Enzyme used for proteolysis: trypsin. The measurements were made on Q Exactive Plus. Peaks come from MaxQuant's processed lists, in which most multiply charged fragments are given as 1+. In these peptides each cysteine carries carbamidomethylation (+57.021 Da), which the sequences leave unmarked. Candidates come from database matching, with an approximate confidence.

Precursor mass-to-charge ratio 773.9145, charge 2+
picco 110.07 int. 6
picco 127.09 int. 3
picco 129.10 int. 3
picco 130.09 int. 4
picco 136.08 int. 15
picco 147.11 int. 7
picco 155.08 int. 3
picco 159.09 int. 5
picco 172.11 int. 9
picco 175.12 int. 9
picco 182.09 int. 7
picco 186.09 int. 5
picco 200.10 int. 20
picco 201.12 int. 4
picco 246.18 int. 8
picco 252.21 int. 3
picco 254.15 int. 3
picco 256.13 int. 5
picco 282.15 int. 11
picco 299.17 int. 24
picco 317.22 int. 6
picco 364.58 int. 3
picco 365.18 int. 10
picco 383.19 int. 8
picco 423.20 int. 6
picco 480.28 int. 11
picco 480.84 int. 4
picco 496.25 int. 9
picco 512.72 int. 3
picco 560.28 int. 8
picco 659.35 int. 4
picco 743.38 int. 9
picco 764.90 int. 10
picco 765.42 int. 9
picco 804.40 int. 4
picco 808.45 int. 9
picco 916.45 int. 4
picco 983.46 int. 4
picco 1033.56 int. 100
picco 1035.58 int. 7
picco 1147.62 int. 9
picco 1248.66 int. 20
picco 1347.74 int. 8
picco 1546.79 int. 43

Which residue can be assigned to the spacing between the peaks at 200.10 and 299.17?
Gap: 99.07 | Match: valine (V) | Residue mass: 99.07

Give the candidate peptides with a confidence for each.
QAVTNPQNTLYAVK, 0.99

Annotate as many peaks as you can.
{"y1-H2O": 129.10, "y1-NH3": 130.09, "Imm-Y": 136.08, "y1": 147.11, "a2": 172.11, "b2-H2O": 182.09, "b2": 200.10, "int. VT": 201.12, "y2": 246.18, "b3-NH3": 282.15, "b3": 299.17, "y3": 317.22, "b4-NH3": 383.19, "y4": 480.28, "b5-H2O": 496.25, "precursor-H2O++": 764.90, "y7": 808.45, "y9": 1033.56, "y10": 1147.62, "y11": 1248.66, "y12": 1347.74}

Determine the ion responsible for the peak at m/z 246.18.
What appears at m/z 246.18 is y2, namely the last 2 residues (VK), charge 1+.

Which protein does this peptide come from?
Chaperone protein DnaK (dnaK, Q9HV43), residues 57 to 70.